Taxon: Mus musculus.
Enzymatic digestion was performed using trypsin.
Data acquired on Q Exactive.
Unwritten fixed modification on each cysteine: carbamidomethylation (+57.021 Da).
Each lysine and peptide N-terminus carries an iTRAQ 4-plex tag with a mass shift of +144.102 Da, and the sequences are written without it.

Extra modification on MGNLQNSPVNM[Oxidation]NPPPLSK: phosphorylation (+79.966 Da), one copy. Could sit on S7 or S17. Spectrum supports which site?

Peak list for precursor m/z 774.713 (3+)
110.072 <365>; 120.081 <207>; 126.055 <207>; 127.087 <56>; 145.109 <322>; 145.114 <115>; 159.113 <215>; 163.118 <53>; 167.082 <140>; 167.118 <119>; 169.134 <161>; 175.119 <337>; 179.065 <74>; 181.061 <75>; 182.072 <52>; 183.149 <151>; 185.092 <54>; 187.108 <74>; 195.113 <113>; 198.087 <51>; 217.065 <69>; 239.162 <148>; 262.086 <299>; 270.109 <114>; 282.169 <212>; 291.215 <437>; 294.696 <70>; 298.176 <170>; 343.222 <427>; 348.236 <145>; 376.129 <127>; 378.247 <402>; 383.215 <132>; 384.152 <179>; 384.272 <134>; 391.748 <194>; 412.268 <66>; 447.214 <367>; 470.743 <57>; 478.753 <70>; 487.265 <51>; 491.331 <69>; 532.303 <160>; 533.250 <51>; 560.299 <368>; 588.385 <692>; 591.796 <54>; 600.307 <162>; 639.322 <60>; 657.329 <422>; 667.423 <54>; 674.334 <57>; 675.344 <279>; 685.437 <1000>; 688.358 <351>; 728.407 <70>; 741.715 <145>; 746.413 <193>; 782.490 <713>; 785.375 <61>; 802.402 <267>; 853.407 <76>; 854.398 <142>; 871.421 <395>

S7 fits y4+ at 588.385, y5+ at 685.437 and y6+ at 782.490; the alternative, S17, fails to. S7 bears the modification, and the peptide is MGNLQNS[Phospho]PVNM[Oxidation]NPPPLSK.

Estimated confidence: 0.99
Peak assignments: 145.109 = cleaved tag | 167.118 = PP-CO internal | 195.113 = PP internal | 262.086 = NM[Oxidation] internal | 291.215 = y1+ | 294.696 = y4++ | 298.176 = PLS internal | 343.222 = y5++ | 376.129 = NM[Oxidation]N internal | 378.247 = y2+ | 391.748 = y6++ | 447.214 = b3+ | 491.331 = y3+ | 532.303 = a4+ | 560.299 = b4+ | 588.385 = y4+ | 667.423 = y5-H2O+ | 685.437 = y5+ | 688.358 = b5+ | 782.490 = y6+ | 785.375 = b6-NH3+ | 802.402 = b6+ | 871.421 = b7-H3PO4+